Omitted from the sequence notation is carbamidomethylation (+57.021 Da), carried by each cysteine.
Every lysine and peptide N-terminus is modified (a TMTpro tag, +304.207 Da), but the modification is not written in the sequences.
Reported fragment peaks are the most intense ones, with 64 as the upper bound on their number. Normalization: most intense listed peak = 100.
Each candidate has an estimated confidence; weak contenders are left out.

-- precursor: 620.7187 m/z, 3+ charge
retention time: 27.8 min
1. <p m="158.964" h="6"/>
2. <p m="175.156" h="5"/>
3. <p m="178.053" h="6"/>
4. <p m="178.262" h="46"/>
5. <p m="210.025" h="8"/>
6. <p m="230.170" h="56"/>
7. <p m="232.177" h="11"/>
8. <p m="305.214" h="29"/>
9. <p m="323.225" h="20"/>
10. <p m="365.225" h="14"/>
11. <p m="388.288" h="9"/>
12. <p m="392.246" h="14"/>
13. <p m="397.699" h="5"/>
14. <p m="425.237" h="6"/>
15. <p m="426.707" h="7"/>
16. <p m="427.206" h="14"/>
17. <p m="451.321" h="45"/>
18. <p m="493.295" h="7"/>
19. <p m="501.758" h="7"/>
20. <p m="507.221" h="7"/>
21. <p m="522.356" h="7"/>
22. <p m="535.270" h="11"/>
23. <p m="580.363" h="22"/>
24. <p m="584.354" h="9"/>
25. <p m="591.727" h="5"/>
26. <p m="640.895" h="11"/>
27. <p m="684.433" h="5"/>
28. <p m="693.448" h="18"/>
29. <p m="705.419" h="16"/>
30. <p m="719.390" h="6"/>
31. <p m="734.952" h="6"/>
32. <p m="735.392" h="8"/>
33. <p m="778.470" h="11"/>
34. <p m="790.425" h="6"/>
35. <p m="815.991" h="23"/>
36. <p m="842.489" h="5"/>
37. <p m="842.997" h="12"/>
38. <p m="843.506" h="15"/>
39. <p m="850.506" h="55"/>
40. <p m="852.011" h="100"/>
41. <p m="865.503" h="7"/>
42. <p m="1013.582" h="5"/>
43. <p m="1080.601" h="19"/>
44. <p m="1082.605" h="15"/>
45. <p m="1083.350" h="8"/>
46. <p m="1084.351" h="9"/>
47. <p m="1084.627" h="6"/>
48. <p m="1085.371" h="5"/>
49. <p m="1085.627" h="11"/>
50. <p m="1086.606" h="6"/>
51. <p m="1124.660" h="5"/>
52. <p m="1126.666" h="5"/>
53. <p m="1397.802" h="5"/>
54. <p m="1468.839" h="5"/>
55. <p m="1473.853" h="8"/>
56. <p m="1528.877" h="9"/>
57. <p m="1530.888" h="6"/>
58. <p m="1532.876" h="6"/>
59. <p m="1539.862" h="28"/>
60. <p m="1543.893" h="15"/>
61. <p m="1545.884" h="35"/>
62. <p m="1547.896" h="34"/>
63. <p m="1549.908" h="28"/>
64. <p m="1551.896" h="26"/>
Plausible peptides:
- STQNKLEK (prob. 0.99)
Modified residues: only the fixed ones
Molecular formula: C63[13C]21H145N15[15N]6O24
Error: +2.4 ppm
Matched intensity: 19%
Cleavages seen: 6 of 7
Protein match: Nucleoprotein TPR (Tpr, F6ZDS4)
Location: 94-101
Assigned peaks:
305.214,intact tag
392.246,b1+
451.321,y1+
493.295,b2+
580.363,y2+
584.354,b5++
640.895,b6++
684.433,y6++
693.448,y3+
705.419,b7++
734.952,y7++
735.392,b4+

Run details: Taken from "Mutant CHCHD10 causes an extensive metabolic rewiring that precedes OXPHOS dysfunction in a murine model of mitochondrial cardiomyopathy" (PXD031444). Sample organism: Mus musculus. The sample: material: heart. Protein cleavage by trypsin. Fragmentation was carried out by HCD, with Orbitrap Fusion Lumos as the instrument.